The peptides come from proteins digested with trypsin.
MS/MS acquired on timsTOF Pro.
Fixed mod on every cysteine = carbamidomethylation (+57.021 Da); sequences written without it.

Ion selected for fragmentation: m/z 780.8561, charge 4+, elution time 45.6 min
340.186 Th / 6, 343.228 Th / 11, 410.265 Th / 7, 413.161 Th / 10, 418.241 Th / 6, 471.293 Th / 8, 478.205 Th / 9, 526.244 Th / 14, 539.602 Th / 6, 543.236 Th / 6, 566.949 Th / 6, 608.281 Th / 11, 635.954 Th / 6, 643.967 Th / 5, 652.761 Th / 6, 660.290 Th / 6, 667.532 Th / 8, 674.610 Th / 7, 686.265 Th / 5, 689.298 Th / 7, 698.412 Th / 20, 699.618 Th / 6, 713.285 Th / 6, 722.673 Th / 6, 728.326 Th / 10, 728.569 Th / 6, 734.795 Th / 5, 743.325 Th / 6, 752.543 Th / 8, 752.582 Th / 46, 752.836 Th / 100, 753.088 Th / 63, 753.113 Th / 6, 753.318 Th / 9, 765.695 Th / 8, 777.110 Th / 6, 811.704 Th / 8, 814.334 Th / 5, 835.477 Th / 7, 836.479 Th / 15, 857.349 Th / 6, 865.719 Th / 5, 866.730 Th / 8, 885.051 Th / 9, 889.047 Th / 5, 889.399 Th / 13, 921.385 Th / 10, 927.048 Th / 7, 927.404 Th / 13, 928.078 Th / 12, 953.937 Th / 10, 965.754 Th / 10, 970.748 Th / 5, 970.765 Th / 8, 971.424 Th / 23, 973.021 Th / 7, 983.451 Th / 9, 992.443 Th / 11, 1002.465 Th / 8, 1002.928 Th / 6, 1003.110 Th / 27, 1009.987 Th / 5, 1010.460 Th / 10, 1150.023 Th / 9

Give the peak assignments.
343.228	y3
471.293	y4
698.412	y6
835.477	y7
418.241	y7++
539.602	y14+++
635.954	y16+++
1009.987	y17++
722.673	y18+++
765.695	y19+++
865.719	y21+++
970.765	y24+++
728.326	y24++++
1003.110	y25+++
752.582	y25++++
340.186	b3
526.244	b5
689.298	b6
478.205	b8++
608.281	b10++
752.836	b12++
921.385	b15++
413.161	int(PEAD)
713.285	int(PEADYH)

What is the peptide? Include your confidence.
LPEADYHEFLECAHEACNVHNLQPVK
Estimated probability: 99%